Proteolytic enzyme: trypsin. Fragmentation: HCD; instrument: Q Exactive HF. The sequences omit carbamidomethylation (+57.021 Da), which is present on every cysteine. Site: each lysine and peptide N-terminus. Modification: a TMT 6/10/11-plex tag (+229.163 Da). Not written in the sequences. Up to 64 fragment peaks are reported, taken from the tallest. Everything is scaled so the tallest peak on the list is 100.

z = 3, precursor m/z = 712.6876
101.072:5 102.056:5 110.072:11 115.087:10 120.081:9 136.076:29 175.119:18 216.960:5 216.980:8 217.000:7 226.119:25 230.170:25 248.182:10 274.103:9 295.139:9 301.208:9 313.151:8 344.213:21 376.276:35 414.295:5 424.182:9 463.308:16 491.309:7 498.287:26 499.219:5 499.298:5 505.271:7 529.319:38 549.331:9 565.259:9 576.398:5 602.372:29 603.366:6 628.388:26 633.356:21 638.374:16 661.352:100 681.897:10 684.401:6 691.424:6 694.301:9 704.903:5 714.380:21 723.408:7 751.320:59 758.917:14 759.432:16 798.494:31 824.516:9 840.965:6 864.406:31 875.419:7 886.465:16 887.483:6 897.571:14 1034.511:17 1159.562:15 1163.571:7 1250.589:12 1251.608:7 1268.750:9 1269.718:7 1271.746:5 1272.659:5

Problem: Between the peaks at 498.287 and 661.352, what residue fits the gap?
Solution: The spacing comes out at 163.065. That corresponds to tyrosine (Y), residue mass 163.063.

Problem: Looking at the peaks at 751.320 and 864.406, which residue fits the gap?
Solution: Delta = 113.086; match: leucine or isoleucine (L/I) (residue mass 113.084).

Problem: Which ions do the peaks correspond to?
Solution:
* 175.119 = y1
* 565.259 = y4
* 694.301 = y5
* 751.320 = y6
* 864.406 = y7
* 1034.511 = y9
* 1250.589 = y11
* 344.213 = b1
* 498.287 = b3
* 661.352 = b4
* 886.465 = b6
* 1159.562 = b9
* 1272.659 = b10
* 633.356 = a4
* 274.103 = int. SEG
* 295.139 = int. PQS-H2O
* 313.151 = int. PQS
* 499.219 = int. PQSEG
* 101.072 = imm. Q
* 102.056 = imm. E
* 136.076 = imm. Y
* 230.170 = whole tag

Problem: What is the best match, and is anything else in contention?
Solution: NPGYPQSEGLLGECMVR
Reliability: confident
Apparently also in the isolation window: ALDVPVPEK, 2+, precursor 713.44. Ions: y1 376.276, b2 414.295, b3 529.319, y3 602.372, b4 628.388, y5 798.494